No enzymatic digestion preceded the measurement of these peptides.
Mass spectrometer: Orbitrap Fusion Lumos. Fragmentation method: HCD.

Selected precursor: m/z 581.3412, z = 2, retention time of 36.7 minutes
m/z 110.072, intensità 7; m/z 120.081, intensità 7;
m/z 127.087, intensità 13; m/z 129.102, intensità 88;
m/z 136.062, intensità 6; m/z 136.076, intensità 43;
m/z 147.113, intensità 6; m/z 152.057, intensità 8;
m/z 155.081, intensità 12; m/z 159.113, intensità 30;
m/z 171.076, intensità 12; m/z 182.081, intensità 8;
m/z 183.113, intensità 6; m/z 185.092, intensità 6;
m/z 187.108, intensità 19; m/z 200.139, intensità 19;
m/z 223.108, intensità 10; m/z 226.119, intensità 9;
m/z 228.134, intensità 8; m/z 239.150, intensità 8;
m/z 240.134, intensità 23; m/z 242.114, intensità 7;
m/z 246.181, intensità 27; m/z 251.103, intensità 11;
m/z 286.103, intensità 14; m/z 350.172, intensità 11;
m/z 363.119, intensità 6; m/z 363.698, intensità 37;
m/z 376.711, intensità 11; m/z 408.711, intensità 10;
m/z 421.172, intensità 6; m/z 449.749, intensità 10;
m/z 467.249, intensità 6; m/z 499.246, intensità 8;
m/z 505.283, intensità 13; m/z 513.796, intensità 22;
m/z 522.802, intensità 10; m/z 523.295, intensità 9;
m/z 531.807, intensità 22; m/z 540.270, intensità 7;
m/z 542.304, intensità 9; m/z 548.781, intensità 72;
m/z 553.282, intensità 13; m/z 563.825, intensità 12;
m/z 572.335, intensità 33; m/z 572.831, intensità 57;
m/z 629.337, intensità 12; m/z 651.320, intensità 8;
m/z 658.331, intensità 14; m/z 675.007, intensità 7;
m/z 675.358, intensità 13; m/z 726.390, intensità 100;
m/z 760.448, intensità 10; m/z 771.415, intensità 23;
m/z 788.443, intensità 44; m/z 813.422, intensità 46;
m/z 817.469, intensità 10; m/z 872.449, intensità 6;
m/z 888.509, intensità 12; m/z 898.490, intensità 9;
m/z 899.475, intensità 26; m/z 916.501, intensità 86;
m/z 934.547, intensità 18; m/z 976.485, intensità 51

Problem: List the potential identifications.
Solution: QVYRGALQKV, probability 0.99

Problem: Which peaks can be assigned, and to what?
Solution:
246.18 → y2
934.55 → y8
228.13 → b2
675.36 → b6
788.44 → b7
916.50 → b8
522.80 → b9^2+
658.33 → b6-NH3
771.42 → b7-NH3
898.49 → b8-H2O
899.48 → b8-NH3
449.75 → b8-H2O^2+
513.80 → b9-H2O^2+
200.14 → a2
760.45 → a7
888.51 → a8
572.34 → p-H2O^2+
572.83 → p-NH3^2+
136.08 → immonium Y

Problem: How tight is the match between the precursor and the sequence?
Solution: A theoretical m/z of 581.3406 puts the error at +1.1 ppm.